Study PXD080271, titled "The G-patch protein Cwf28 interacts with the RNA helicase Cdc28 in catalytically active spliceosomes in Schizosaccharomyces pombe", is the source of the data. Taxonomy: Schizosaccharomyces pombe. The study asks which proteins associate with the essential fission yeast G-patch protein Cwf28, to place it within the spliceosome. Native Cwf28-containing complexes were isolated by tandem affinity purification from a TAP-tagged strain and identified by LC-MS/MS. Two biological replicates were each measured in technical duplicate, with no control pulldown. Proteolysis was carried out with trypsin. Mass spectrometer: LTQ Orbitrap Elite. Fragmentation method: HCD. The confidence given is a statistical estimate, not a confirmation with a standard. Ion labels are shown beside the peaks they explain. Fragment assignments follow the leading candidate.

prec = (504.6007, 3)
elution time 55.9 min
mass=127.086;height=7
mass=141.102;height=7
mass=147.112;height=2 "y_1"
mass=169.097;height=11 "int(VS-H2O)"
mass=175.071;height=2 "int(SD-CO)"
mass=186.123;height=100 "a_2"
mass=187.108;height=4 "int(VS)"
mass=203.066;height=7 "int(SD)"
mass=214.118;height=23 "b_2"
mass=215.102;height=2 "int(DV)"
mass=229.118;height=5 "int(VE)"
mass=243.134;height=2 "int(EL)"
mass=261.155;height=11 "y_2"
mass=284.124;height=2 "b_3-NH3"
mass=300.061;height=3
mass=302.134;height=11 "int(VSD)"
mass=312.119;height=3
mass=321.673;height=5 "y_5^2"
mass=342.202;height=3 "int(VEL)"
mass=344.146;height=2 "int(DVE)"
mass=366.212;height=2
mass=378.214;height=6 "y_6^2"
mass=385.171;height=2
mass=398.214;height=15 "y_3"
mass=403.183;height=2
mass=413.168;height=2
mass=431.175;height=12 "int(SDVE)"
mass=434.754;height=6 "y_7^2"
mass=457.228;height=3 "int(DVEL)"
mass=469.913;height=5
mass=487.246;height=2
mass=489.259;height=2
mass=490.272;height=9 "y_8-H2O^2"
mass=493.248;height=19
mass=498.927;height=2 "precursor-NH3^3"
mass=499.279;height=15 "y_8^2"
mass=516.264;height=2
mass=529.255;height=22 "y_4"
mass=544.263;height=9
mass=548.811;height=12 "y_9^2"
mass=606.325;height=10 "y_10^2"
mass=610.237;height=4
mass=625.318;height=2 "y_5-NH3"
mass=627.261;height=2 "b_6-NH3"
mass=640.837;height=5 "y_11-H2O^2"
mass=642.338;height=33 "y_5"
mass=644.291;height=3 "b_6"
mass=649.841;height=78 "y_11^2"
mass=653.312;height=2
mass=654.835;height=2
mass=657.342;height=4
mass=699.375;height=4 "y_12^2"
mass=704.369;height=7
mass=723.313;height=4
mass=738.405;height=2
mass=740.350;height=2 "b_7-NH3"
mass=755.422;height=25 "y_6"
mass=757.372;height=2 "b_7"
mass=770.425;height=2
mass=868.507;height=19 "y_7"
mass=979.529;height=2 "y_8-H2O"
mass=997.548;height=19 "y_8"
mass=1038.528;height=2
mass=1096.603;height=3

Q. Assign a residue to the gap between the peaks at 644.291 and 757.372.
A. They sit 113.081 apart, and that matches leucine or isoleucine (L/I) (residue mass 113.084).

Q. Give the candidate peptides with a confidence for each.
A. NVSDVELLLMHNK (confidence 0.99)

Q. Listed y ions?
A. y1, y2, y3, y4, y5, y6, y7, y8, y9, y10, y11 and y12.

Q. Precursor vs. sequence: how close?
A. m/z calculated: 504.6011. Resulting error: -0.7 ppm.

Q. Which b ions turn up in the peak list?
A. b2, b6 and b7.